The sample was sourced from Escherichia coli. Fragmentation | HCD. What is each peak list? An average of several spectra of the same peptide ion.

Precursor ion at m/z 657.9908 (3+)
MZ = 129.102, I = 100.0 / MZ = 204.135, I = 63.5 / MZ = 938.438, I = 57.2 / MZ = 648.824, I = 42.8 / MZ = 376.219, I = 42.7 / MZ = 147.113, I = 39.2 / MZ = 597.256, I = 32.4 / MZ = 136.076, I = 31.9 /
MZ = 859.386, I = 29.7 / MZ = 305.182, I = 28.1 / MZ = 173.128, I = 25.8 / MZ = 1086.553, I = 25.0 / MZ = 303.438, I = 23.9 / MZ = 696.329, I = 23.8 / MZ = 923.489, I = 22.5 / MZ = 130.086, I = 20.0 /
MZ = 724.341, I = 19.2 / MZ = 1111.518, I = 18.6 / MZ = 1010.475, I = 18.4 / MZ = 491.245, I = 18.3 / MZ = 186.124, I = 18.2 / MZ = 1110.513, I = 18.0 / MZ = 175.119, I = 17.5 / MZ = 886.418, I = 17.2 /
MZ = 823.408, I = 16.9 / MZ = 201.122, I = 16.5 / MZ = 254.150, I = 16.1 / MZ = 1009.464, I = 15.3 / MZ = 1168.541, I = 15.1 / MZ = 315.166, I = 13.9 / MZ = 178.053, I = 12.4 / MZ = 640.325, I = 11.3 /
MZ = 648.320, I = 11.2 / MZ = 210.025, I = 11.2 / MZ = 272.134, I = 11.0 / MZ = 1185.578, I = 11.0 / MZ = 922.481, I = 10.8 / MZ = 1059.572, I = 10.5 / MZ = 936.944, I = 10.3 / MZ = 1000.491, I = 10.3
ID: VTAVEAKEDGIYVTM[+31.9898]EGK
P(correct): 90%
PTMs: dioxidation on M15; Calculated mass: 1970.9507 Da; Intensity explained: 53%; Cleavages seen: 8 of 17; From protein: Dihydrolipoyl dehydrogenase (lpdA, P0A9P0); Protein positions: 238-255; Protein's organism: Escherichia coli; Stretches of unproven order: A3-G10, T14-E16
Assignments: y1-H2O 129.102; y1-NH3 130.086; Y immonium 136.076; y1 147.113; a2 173.128; y2-H2O 186.124; b2 201.122; y2 204.135; b3-H2O 254.150; y3-H2O 315.166; int. IYV 376.219; y5 597.256; y6 696.329; y7 859.386; y16 2+ 886.418; y17 2+ 936.944; b10 1000.491